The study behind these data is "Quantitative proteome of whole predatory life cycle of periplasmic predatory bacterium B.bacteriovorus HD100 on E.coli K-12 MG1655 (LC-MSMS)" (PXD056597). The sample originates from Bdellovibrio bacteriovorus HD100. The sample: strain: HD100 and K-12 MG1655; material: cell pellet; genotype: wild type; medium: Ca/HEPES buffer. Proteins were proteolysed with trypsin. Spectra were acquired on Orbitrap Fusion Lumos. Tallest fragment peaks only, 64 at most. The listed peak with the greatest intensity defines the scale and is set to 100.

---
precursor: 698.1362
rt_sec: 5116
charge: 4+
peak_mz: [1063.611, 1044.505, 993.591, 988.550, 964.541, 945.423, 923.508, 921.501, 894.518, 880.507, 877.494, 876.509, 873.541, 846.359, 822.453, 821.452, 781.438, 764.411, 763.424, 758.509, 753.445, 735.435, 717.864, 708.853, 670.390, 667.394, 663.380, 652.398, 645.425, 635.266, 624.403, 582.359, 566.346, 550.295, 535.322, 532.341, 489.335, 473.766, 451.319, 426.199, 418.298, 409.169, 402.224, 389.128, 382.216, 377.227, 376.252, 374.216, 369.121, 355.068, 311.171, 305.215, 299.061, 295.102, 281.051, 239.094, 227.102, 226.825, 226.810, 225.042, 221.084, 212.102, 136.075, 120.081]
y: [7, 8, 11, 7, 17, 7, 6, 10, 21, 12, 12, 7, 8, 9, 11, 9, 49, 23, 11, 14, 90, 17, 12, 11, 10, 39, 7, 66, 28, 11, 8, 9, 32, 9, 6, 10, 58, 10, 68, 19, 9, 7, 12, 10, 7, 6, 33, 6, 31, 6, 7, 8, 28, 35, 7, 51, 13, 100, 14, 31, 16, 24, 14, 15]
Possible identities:
  [+304.2071]-AIYTPNVDTGDFVVVINTDK[+304.2071] (99%)
Formula: C114[13C]14H203N25[15N]4O39 | Calculated monoisotopic mass: 2788.5144 Da | Share of listed intensity explained: 53% | Bond coverage: 12 of 19 | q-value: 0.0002 | Source protein: Large ribosomal subunit protein uL13 (rplM, Q6MQH5) | Neutral mass: 2788.516 Da | Order not shown by the fragments: P5-N6, D8-V14
Peak annotations: 120.08 F immonium | 136.08 Y immonium | 212.10 internal-PN | 305.22 tag ion | 311.17 internal-PNV | 376.25 b1 | 382.22 y4-H2O++ | 389.13 internal-DTGD | 426.20 internal-PNVD | 451.32 y1 | 489.34 b2 | 566.35 y2 | 624.40 a3 | 652.40 b3 | 667.39 y3 | 735.44 b4-H2O | 753.45 b4 | 763.42 y4-H2O | 764.41 y4-NH3 | 781.44 y4 | 876.51 y5-H2O | 877.49 y5-NH3 | 894.52 y5 | 964.54 b6 | 993.59 y6 | 1063.61 b7